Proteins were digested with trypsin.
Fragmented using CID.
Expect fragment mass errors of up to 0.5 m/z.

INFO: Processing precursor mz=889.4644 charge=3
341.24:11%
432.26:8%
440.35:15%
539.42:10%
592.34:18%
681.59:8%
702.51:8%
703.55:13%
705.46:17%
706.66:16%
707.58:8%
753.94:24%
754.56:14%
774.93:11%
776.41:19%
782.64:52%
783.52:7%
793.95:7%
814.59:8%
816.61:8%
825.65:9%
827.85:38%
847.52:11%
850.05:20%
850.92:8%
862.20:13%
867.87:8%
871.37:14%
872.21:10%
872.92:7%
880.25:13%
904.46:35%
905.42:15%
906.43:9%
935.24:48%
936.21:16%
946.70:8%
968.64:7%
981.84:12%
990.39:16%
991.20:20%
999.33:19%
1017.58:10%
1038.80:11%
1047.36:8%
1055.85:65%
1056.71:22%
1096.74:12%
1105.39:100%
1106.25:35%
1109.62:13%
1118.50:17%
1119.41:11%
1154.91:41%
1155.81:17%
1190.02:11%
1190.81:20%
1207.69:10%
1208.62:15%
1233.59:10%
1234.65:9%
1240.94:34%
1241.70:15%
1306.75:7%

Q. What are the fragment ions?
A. 432.26 (y3), 592.34 (y4), 705.46 (y5), 776.41 (y6), 847.52 (y7), 904.46 (y8), 1017.58 (y9), 1118.50 (y10), 1233.59 (y11), 681.59 (y12++), 814.59 (y14++), 850.05 (y15++), 935.24 (y17++), 999.33 (y18++), 1055.85 (y19++), 1105.39 (y20++), 1154.91 (y21++), 1190.02 (y22++), 793.95 (y22+++), 1240.94 (y23++), 827.85 (y23+++), 968.64 (b10), 774.93 (b15++), 825.65 (b16++), 981.84 (b20++), 341.24 (b4-H2O), 440.35 (b5-H2O), 539.42 (b6-H2O), 816.61 (b16-H2O++), 872.92 (b17-H2O++), 905.42 (y8 isotope), 1119.41 (y10 isotope), 1234.65 (y11 isotope)

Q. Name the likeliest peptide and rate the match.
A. SVTAVVIQGLAEHKDTLGAALC[Carbamidomethyl]PC[Carbamidomethyl]R
Reliability: 0.99